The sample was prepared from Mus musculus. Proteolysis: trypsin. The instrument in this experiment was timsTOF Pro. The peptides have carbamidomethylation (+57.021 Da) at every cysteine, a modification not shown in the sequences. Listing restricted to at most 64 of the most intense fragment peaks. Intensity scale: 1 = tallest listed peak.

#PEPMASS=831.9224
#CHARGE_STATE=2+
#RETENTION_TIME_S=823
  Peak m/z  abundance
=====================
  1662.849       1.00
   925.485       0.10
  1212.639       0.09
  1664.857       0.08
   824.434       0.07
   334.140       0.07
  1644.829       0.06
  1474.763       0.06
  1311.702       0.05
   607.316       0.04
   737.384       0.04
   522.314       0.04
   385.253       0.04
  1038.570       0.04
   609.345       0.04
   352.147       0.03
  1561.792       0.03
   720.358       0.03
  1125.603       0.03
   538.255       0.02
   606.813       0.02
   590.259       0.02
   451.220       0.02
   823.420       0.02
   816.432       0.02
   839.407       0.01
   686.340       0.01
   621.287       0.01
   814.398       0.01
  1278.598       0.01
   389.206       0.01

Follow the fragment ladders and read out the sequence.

In neutral form, the 2+ precursor at m/z 831.9224 has a mass of 1661.830 Da.

In the y series, reading runs from the C-terminus and begins at water plus a proton (19.018):
y(n) 385.253: +366.235 = a stretch of undetermined residues
y(n) 522.314: +137.061 = H
y(n) 609.345: +87.031 = S
y(n) 824.434: +215.089 = maybe N + T, or Q + S; order not shown
y(n) 925.485: +101.051 = T
y(n) 1038.570: +113.085 = L/I
y(n) 1125.603: +87.033 = S
y(n) 1212.639: +87.036 = S
y(n) 1311.702: +99.063 = V
y(n) 1474.763: +163.061 = Y
y(n) 1561.792: +87.029 = S
From: last y ion; to: whole peptide (MH+); difference: 101.05 = T

Take a proton (1.007) as the start and read the b series from the N-terminus:
b(n) 352.147: +351.140 = a stretch of undetermined residues
b(n) 451.220: +99.073 = V
b(n) 538.255: +87.035 = S
b(n) 839.407: +301.152 = a stretch of undetermined residues
b(n) 1278.598: +439.191 = a stretch of undetermined residues
Remaining mass between the last b ion and MH+ - H2O: 366.23 = a stretch of undetermined residues

These steps get as far as TSYVSSLT[gap 215.089]SH[gap 366.235], leaving the gaps open. Each L may be isoleucine.

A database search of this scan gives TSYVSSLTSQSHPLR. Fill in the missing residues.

- SQ: calculated 215.091, observed 215.089
- PLR: calculated 366.238, observed 366.235
The peptide's calculated mass is 1661.837 Da.

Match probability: 99%
Labelled peaks:
* 1662.85 = parent
* 925.49 = y8
* 1212.64 = y11
* 824.43 = y7
* 334.14 = b3-H2O
* 1474.76 = y13
* 1311.70 = y12
* 522.31 = y4
* 385.25 = y3
* 1038.57 = y9
* 609.35 = y5
* 352.15 = b3
* 1561.79 = y14
* 720.36 = b7-H2O
* 1125.60 = y10
* 538.26 = b5
* 606.81 = y11++
* 451.22 = b4
* 823.42 = parent-NH3++
* 839.41 = b8
* 1278.60 = b12